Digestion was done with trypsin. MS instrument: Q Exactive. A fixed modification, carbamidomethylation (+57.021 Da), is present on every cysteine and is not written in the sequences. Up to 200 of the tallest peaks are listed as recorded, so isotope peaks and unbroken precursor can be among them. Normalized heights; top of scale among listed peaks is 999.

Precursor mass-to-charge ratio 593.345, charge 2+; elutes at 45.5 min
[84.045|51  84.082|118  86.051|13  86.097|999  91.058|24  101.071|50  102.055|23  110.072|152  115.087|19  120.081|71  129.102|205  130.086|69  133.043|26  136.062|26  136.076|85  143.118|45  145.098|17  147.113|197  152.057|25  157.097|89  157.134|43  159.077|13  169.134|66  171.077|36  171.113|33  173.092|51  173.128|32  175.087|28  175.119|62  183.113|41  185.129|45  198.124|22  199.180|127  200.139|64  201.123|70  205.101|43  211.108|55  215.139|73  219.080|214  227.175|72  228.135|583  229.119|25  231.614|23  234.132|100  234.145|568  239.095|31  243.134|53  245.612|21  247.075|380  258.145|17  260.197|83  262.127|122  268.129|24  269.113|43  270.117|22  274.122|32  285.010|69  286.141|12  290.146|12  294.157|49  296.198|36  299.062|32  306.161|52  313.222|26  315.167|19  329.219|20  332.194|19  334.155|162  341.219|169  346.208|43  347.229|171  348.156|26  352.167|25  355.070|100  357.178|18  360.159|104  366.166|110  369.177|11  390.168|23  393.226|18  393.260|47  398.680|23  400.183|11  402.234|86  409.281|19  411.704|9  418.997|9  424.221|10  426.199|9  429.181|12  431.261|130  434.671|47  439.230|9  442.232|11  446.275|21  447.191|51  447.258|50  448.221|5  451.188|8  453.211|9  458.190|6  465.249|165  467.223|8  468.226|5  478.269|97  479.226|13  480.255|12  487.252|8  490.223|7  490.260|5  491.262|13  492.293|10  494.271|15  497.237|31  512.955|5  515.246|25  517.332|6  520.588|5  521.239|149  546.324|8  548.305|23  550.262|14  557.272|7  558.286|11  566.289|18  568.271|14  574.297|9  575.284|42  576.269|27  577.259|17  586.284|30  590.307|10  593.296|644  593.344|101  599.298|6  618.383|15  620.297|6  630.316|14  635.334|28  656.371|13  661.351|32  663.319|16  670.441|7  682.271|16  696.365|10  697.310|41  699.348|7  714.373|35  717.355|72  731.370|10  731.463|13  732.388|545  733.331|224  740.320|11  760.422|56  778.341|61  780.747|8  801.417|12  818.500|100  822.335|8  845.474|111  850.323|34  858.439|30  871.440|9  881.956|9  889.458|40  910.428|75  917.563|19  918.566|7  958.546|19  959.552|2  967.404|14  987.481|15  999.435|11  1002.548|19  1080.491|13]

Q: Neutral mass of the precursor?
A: The expression (m/z − 1.00728) × 2 evaluates to 1184.675 Da.

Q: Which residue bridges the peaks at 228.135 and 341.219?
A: Measured gap 113.084 versus residue mass 113.084: a match to leucine or isoleucine (L/I).

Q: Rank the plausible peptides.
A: INIIPSTTGAAK, probability 99%

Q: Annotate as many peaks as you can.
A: 86.10 imm(L/I), 228.14 b2, 732.39 y8, 129.10 y1-H2O, 147.11 y1, 341.22 b3, 84.08 imm(K-NH3), 845.47 y9, 593.34 p²⁺, 201.12 y2-NH3, 130.09 y1-NH3, 200.14 a2, 211.11 b2-NH3, 447.26 y5, 346.21 y4, 714.37 y8-H2O, 635.33 y7, 313.22 a3, 515.25 int. PSTTGA, 268.13 int. PST-H2O, 548.31 y6, 286.14 int. PST

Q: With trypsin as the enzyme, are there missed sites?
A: Count: 0.

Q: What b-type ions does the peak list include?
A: b2 and b3.

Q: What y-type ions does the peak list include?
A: y1, y4, y5, y6, y7, y8 and y9.

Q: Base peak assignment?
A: m/z 86.097 represents imm(L/I), namely the immonium ion of leucine or isoleucine.